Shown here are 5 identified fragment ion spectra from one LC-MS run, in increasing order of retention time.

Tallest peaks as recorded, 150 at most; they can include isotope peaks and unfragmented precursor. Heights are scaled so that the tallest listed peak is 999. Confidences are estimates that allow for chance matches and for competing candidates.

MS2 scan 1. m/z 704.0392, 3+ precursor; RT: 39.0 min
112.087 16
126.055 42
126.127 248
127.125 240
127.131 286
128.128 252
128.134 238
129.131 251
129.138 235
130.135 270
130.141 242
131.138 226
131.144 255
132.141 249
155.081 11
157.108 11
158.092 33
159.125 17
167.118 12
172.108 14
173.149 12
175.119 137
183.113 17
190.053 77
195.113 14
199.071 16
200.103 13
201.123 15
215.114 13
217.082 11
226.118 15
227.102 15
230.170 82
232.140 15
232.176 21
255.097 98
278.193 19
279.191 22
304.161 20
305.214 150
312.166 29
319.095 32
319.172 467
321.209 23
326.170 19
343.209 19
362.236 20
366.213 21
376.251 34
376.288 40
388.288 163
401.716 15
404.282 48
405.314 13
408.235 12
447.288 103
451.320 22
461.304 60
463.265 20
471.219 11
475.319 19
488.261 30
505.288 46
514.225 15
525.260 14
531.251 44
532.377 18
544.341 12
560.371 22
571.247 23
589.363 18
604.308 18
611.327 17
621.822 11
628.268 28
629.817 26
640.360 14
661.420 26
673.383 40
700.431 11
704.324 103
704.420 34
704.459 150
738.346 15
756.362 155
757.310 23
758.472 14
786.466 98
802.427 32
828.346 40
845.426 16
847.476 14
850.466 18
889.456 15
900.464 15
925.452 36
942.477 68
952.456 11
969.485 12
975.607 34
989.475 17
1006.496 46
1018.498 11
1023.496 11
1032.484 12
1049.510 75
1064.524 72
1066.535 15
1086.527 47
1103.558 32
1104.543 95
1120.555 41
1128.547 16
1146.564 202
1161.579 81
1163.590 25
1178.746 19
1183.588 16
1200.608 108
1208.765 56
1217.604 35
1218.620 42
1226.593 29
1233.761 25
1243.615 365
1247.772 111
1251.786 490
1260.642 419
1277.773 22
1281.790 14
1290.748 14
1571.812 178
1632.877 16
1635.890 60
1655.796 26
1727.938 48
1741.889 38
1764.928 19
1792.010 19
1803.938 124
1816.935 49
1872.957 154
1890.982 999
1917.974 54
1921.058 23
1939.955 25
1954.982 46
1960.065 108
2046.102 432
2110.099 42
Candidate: [Acetyl]-M[Oxidation]EVK[TMTpro]PPPGRPQPDSGR (prob. 99%)
Chemical formula: C84[13C]7H149N25[15N]2O28S
Calculated mass: 2109.0962 Da
Matched intensity: 51%
Backbone bonds with an ion: 11 of 15
Peaks accounted for:
175.119	y1 +R
232.140	y2 +G
319.172	y3 +S
531.251	y5 +PD
756.362	y7 +PQ
969.485	y9 +GR
1066.535	y10 +P
1163.590	y11 +P
1260.642	y12 +P
1792.010	y14 +VK[TMTpro]
1921.058	y15 +E
190.053	b1 +[Acetyl]-M[Oxidation]
319.095	b2 +E
850.466	b4 +VK[TMTpro]
157.108	y1-H2O
158.092	y1-NH3
215.114	y2-NH3
514.225	y5-NH3
738.346	y7-H2O
952.456	y9-NH3
1049.510	y10-NH3
525.260	y10-NH3 2+
1146.564	y11-NH3
1243.615	y12-NH3
621.822	y12-H2O 2+
255.097	b2-CH4SO
786.466	b4-CH4SO
1290.748	b9-CH4SO
1727.938	b13-CH4SO
1917.974	b15-H2O
2110.099	prec
408.235	internal-PPGR
505.288	internal-PPPGR
661.420	internal-EVK[TMTpro]
758.472	internal-EVK[TMTpro]P
112.087	immonium R-NH3
305.214	intact tag
126.127	reporter
127.125	reporter
127.131	reporter
128.128	reporter
128.134	reporter
129.131	reporter
129.138	reporter
130.135	reporter
130.141	reporter
131.138	reporter
131.144	reporter
132.141	reporter

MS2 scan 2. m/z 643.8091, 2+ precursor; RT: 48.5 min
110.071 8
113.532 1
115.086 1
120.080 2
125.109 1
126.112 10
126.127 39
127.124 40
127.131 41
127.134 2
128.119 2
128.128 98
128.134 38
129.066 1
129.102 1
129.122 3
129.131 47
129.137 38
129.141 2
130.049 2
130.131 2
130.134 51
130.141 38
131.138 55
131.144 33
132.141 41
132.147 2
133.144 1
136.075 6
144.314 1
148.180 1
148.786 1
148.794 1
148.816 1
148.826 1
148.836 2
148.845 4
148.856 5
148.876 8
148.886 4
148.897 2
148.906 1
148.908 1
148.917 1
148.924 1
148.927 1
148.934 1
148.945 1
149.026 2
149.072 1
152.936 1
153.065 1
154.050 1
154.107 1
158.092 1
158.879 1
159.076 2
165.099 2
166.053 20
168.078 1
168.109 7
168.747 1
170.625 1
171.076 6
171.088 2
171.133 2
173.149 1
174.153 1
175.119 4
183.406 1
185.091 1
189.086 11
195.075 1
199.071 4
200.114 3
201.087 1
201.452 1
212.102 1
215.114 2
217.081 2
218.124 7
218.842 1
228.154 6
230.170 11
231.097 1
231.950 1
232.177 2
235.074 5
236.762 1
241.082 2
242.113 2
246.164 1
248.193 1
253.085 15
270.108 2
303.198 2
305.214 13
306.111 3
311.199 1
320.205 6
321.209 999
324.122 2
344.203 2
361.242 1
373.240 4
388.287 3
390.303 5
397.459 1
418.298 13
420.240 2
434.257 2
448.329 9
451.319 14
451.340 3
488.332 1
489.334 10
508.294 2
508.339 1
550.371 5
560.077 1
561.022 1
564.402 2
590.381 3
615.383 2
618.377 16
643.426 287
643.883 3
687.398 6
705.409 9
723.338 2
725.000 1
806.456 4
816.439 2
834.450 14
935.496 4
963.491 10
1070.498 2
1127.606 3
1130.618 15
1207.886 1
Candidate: [TMTpro]-LAESEEASM[Oxidation] (prob. 90%)
Chemical formula: C46[13C]7H88N10[15N]2O22S
Calculated mass: 1285.6032 Da
Matched intensity: 32%
Backbone bonds with an ion: 8 of 8
Peaks accounted for:
166.053	y1 +M[Oxidation]
253.085	y2 +S
324.122	y3 +A
418.298	b1 +[TMTpro]-L
489.334	b2 +A
618.377	b3 +E
705.409	b4 +S
834.450	b5 +E
963.491	b6 +E
189.086	y2-CH4SO
235.074	y2-H2O
306.111	y3-H2O
687.398	b4-H2O
816.439	b5-H2O
390.303	a1
590.381	a3
806.456	a5
935.496	a6
305.214	intact tag
126.127	reporter
127.124	reporter
127.131	reporter
127.134	reporter
128.128	reporter
128.134	reporter
129.131	reporter
129.137	reporter
129.141	reporter
130.131	reporter
130.134	reporter
130.141	reporter
131.138	reporter
131.144	reporter
132.141	reporter
132.147	reporter
133.144	reporter

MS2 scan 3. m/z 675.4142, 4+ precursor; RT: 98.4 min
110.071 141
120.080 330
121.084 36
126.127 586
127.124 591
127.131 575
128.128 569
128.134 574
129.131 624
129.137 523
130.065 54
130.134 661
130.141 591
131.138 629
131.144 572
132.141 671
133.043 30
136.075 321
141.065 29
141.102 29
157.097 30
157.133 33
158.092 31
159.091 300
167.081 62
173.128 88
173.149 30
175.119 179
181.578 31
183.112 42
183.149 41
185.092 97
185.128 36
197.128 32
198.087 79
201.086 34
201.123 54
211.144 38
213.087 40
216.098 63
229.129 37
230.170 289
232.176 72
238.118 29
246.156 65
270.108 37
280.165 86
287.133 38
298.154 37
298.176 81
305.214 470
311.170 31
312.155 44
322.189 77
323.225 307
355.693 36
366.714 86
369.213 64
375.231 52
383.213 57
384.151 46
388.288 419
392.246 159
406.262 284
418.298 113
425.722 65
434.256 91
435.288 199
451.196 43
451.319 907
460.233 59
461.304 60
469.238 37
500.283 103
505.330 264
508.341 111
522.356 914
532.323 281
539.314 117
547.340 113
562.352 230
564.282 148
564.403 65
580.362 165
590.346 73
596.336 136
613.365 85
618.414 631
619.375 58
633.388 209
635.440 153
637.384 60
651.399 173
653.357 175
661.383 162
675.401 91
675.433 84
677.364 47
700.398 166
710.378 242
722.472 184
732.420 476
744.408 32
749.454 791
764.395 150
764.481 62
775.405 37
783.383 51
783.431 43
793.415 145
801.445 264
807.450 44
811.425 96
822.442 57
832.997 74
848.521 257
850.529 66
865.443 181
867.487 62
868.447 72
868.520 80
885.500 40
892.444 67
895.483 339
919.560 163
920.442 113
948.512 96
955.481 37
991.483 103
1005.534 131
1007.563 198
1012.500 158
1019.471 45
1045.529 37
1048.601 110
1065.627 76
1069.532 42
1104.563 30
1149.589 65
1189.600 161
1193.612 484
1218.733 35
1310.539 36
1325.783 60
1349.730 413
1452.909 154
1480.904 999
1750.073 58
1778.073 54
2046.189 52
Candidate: [TMTpro]-TVLMVAEK[TMTpro]PSLAQSIAK[TMTpro] (prob. 99%)
Chemical formula: C103[13C]21H215N23[15N]6O33S
Calculated mass: 2697.6284 Da
Matched intensity: 54%
Backbone bonds with an ion: 15 of 16
Peaks accounted for:
451.319	y1 +K[TMTpro]
522.356	y2 +A
635.440	y3 +I
722.472	y4 +S
850.529	y5 +Q
1218.733	y9
406.262	b1 +[TMTpro]-T
505.330	b2 +V
618.414	b3 +L
749.454	b4 +M
848.521	b5 +V
919.560	b6 +A
1048.601	b7 +E
1480.904	b8 +K[TMTpro]
832.997	b10 2+ +PS
1778.073	b11 +L
2046.189	b14-H2O
1452.909	a8
1750.073	a11
280.165	internal-PSL-H2O
287.133	internal-AQS
298.176	internal-PSL
369.213	internal-PSLA
633.388	internal-AEK[TMTpro]
305.214	intact tag
126.127	reporter
127.124	reporter
127.131	reporter
128.128	reporter
128.134	reporter
129.131	reporter
129.137	reporter
130.134	reporter
130.141	reporter
131.138	reporter
131.144	reporter
132.141	reporter
Probably co-isolated: [TMTpro]-SFGGGTGSGFTSLLM[Oxidation]ER, 3+, precursor 675.34. Ions: y1 175.119, y3 451.196, b2 539.314, y4 564.282, b3 596.336, b4 653.357, y5 677.364, b5 710.378, y6 764.395, b6 811.425, y7 865.443, b7 868.447, b8 955.481, b9 1012.500, y9 1069.532

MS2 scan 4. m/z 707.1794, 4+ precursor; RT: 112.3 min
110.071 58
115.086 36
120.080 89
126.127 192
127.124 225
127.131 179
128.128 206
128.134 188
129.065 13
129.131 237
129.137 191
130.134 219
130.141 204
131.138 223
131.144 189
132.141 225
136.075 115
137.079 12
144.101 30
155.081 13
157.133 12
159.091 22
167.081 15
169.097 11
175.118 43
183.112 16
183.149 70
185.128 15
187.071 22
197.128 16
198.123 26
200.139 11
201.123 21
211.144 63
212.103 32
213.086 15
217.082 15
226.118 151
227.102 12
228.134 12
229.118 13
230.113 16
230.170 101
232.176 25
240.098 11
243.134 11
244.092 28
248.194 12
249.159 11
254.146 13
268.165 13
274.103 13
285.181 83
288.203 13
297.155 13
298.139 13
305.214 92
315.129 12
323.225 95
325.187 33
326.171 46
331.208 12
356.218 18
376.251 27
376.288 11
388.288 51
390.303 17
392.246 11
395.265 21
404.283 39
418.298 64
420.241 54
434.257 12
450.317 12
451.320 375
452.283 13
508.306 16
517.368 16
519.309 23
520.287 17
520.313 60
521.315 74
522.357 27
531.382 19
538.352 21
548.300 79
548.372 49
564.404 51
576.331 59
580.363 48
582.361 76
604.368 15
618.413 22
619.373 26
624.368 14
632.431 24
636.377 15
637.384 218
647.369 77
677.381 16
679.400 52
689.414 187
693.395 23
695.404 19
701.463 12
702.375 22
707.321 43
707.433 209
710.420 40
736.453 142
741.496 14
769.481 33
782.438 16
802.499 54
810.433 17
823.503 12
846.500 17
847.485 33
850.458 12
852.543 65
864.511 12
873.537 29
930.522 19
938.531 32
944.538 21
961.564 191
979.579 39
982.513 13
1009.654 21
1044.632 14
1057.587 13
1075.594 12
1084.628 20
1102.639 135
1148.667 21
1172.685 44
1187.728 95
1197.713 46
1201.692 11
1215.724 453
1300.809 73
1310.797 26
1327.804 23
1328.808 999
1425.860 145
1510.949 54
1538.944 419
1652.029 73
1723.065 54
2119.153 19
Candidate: [TMTpro]-K[TMTpro]DYSLLPLLAAAPQVGEK[TMTpro] (prob. 98%)
Chemical formula: C112[13C]21H220N24[15N]6O35
Calculated mass: 2824.6884 Da
Matched intensity: 69%
Backbone bonds with an ion: 15 of 17
Peaks accounted for:
451.320	y1 +K[TMTpro]
580.363	y2 +E
637.384	y3 +G
736.453	y4 +V
864.511	y5 +Q
961.564	y6 +P
852.543	b2 +[TMTpro]-K[TMTpro]D
508.306	b3 2+ +Y
1102.639	b4 +S
1215.724	b5 +L
1328.808	b6 +L
1425.860	b7 +P
1538.944	b8 +L
1652.029	b9 +L
1723.065	b10 +A
619.373	y3-H2O
846.500	y5-H2O
847.485	y5-NH3
944.538	y6-NH3
1084.628	b4-H2O
1197.713	b5-H2O
1310.797	b6-H2O
1187.728	a5
1300.809	a6
1510.949	a8
157.133	internal-LA-CO
169.097	internal-AP
183.112	internal-SL-H2O
183.149	internal-LP-CO
185.128	internal-LA
187.071	internal-GE
198.123	internal-PQ-CO
200.139	internal-QV-CO
201.123	internal-SL
211.144	internal-LP
226.118	internal-PQ
228.134	internal-QV
297.155	internal-APQ
325.187	internal-PQV
395.265	internal-PLLA
136.075	immonium Y
305.214	intact tag
126.127	reporter
127.124	reporter
127.131	reporter
128.128	reporter
128.134	reporter
129.131	reporter
129.137	reporter
130.134	reporter
130.141	reporter
131.138	reporter
131.144	reporter
132.141	reporter
137.079	immonium Y 13C

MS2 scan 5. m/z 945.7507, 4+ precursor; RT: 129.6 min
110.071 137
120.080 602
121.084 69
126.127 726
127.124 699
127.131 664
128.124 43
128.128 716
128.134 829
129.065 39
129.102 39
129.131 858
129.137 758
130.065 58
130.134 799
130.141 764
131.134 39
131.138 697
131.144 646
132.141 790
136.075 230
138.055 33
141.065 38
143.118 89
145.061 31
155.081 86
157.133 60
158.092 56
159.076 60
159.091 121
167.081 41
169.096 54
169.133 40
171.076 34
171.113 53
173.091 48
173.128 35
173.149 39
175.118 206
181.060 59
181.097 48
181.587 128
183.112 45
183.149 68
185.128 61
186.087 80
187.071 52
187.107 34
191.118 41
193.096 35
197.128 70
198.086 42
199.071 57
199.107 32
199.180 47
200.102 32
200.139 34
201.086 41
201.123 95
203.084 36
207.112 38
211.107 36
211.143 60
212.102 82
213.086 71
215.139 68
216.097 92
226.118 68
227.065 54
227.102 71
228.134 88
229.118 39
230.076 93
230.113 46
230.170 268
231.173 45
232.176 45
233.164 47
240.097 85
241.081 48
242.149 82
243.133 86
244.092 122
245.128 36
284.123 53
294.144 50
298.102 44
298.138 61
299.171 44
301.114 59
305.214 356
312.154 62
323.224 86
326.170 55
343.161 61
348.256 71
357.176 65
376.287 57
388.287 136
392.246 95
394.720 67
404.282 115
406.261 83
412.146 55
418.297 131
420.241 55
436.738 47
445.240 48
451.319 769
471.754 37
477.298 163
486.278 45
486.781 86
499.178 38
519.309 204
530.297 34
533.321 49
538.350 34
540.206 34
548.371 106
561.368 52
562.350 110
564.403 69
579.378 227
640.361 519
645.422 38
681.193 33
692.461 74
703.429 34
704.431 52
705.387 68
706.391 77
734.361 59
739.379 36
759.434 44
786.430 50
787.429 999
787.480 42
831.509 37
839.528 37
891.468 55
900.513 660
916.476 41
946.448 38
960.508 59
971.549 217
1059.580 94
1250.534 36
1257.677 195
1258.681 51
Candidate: [TMTpro]-TAYFLASQAMVDNLALQDGQEGIEAFIQK[TMTpro] (prob. 90%)
Chemical formula: C157[13C]14H269N37[15N]4O52S
Calculated mass: 3778.9737 Da
Matched intensity: 74%
Backbone bonds with an ion: 11 of 28
Peaks accounted for:
451.319	y1 +K[TMTpro]
579.378	y2 +Q
692.461	y3 +I
839.528	y4 +F
406.261	b1 +[TMTpro]-T
477.298	b2 +A
640.361	b3 +Y
787.429	b4 +F
900.513	b5 +L
971.549	b6 +A
1257.677	b9 +SQA
561.368	y2-H2O
562.350	y2-NH3
759.434	a4
141.065	internal-AS-H2O
143.118	internal-GI-CO
157.133	internal-LA-CO
158.092	internal-GQ-CO
159.076	internal-AS
171.113	internal-GI
173.091	internal-EA-CO
185.128	internal-LA
186.087	internal-GQ
187.071	internal-EG
198.086	internal-SQ-H2O
200.102	internal-QA
200.139	internal-NL-CO
201.086	internal-EA
203.084	internal-AM
215.139	internal-IE-CO
216.097	internal-SQ
228.134	internal-NL
230.076	internal-DN
242.149	internal-LQ
243.133	internal-IE
244.092	internal-QD
299.171	internal-NLA
301.114	internal-QDG
343.161	internal-DNL
357.176	internal-LQD
120.080	immonium F
136.075	immonium Y
305.214	intact tag
126.127	reporter
127.124	reporter
127.131	reporter
128.124	reporter
128.128	reporter
128.134	reporter
129.131	reporter
129.137	reporter
130.134	reporter
130.141	reporter
131.134	reporter
131.138	reporter
131.144	reporter
132.141	reporter
121.084	immonium F 13C
1258.681	b9 13C

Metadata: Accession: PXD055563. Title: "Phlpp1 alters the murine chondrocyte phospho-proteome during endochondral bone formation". The material is from Mus musculus. The proteins had been digested by trypsin. What were the spectra measured on? Orbitrap Fusion Lumos.